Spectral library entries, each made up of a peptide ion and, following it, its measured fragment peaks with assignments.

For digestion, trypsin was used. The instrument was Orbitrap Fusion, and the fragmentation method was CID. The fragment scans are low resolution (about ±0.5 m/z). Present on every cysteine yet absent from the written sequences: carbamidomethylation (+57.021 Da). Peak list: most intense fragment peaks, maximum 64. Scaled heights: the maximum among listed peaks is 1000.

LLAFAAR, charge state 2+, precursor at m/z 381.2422
> 199.2, 335 a2
> 200.2, 34
> 226.2, 10
> 227.2, 412 b2
> 228.1, 50
> 246.2, 10
> 298.2, 85 b3
> 299.3, 17
> 317.2, 58 y3
> 318.1, 11
> 362.9, 18
> 363.9, 17
> 372.4, 23 precursor-H2O²⁺
> 417.3, 18
> 440.0, 28
> 445.3, 45 b4
> 446.3, 14 b4 M+1
> 450.5, 12
> 454.4, 21
> 457.7, 23
> 464.3, 146 y4
> 465.2, 30 y4 M+1
> 486.0, 13
> 486.8, 12
> 516.4, 17
> 517.3, 11
> 535.4, 1000 y5
> 536.3, 312 y5 M+1
> 537.3, 19
> 648.4, 22 y6
Confidence: very high

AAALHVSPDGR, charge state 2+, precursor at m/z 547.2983
> 169.1, 31
> 214.2, 133 b3
> 215.1, 41
> 230.1, 46
> 232.2, 742 y2
> 233.2, 73
> 237.1, 42
> 244.1, 130
> 245.3, 46
> 248.2, 155
> 251.1, 53
> 272.2, 52
> 299.3, 52 a4
> 300.2, 36
> 327.3, 45 b4
> 357.2, 31
> 384.3, 540 y7²⁺
> 401.2, 72
> 419.4, 48
> 421.3, 47
> 436.3, 243 a5
> 437.2, 48
> 440.8, 156 y8²⁺
> 441.6, 51
> 444.2, 240 y4
> 445.2, 37 y4 M+1
> 450.1, 36
> 464.3, 565 b5
> 465.3, 112 b5 M+1
> 476.2, 220 y9²⁺
> 477.0, 68
> 492.1, 41
> 511.8, 91 y10²⁺
> 512.6, 44
> 515.7, 29
> 516.9, 32
> 518.5, 46
> 520.4, 34
> 525.5, 30
> 526.5, 27
> 529.3, 105
> 530.2, 114
> 531.2, 1000 y5
> 532.2, 257 y5 M+1
> 533.4, 29
> 534.3, 28
> 535.4, 121 a6
> 536.3, 85
> 537.5, 57
> 538.4, 312 precursor-H2O²⁺
> 539.5, 30
> 563.3, 584 b6
> 564.3, 138 b6 M+1
> 630.4, 924 y6
> 631.4, 268 y6 M+1
> 632.4, 48
> 650.4, 225 b7
> 651.4, 55 b7 M+1
> 767.4, 544 y7
> 768.4, 197 y7 M+1
> 769.4, 31
> 862.5, 712 b9
> 863.5, 280
> 864.5, 30
Confidence: very high

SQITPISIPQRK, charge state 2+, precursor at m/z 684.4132
> 216.1, 155 b2
> 308.0, 41
> 329.2, 61 b3
> 341.0, 107
> 400.2, 72
> 412.2, 92 b4-H2O
> 413.2, 47
> 429.0, 220
> 430.2, 213
> 431.3, 58 y3
> 469.8, 107 y8²⁺
> 498.3, 60
> 511.3, 63 y4-NH3
> 520.4, 185 y9²⁺
> 528.3, 603 y4
> 529.3, 199 y4 M+1
> 531.4, 183
> 555.2, 50
> 564.3, 203
> 565.1, 93
> 571.2, 45
> 576.9, 239 y10²⁺
> 587.3, 154
> 591.6, 51
> 612.4, 159 a6
> 616.8, 51
> 631.9, 49
> 641.4, 95 y5
> 644.4, 91
> 645.3, 45
> 649.9, 370
> 650.9, 49
> 657.4, 74
> 658.3, 62
> 662.3, 56
> 663.3, 405
> 664.4, 140
> 665.2, 48
> 666.5, 126
> 667.5, 112
> 673.6, 48
> 675.9, 707 precursor-H2O²⁺
> 728.5, 232 y6
> 729.4, 69 y6 M+1
> 765.5, 72
> 769.5, 61
> 782.8, 41
> 805.5, 49
> 822.5, 71 b8-H2O
> 823.5, 58
> 840.4, 61 b8
> 841.5, 54
> 859.6, 54
> 920.6, 49
> 938.6, 1000 y8
> 939.6, 381 y8 M+1
> 940.6, 52
> 1039.7, 275 y9
> 1040.6, 104 y9 M+1
> 1061.5, 124
> 1062.5, 85
> 1127.6, 96
> 1152.8, 62 y10
> 1153.9, 49 y10 M+1
Confidence: very high